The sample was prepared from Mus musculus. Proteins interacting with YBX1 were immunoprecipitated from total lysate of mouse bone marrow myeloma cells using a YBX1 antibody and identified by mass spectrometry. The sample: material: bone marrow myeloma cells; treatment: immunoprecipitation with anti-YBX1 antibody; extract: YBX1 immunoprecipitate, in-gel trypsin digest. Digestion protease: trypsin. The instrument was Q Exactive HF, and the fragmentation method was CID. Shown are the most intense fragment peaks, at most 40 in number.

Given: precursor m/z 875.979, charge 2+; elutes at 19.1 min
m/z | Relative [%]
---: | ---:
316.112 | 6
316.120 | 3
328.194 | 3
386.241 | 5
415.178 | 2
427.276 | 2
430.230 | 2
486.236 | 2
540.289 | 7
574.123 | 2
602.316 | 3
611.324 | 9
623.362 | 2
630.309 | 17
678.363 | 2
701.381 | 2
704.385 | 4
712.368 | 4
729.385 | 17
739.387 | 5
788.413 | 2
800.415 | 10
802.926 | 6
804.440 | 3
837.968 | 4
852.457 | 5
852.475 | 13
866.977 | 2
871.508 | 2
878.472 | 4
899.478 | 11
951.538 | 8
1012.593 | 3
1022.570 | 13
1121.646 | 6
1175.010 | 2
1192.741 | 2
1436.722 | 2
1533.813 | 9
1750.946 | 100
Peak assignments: 316.112: internal-DEA, 430.230: b4, 540.289: y4, 602.316: a6, 611.324: y5, 630.309: b6, 701.381: a7, 729.385: b7, 739.387: y6, 800.415: b8, 802.926: b15^2+, 852.475: y7, 866.977: precursor-18^2+, 899.478: b9, 951.538: y8, 1022.570: y9, 1121.646: y10, 1533.813: b14, 1750.946: precursor
Putative peptide: SKVDEAVAVLQAH[Carbamidomethyl]QAK
ID confidence: 0.75
Competing matches: nothing close
Measured neutral mass: 1749.943 Da